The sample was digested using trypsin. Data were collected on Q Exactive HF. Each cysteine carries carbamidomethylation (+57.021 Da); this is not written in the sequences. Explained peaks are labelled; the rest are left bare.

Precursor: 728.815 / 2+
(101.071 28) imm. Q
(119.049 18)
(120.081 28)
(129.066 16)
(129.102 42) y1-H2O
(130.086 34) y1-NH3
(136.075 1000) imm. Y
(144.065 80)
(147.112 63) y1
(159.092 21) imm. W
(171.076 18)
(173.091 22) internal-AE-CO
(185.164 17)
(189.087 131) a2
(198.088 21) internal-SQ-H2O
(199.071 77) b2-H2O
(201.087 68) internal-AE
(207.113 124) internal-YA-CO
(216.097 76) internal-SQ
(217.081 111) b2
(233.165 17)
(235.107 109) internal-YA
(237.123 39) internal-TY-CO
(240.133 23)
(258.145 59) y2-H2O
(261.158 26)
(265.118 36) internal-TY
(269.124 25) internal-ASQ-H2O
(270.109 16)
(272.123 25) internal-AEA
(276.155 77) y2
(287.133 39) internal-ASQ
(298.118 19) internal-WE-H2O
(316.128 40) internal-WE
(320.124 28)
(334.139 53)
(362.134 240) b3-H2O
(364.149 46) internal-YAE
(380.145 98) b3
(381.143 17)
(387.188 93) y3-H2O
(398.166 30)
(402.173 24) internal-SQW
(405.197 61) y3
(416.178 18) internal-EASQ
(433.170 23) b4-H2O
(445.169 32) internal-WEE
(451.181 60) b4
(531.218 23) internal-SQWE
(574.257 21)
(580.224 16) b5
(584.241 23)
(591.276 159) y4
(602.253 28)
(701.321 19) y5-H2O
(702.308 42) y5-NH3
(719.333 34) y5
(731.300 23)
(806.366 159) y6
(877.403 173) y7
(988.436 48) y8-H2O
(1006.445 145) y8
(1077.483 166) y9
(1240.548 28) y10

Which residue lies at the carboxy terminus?
Lysine (K)

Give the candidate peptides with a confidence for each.
DTYAEASQWEEK, firm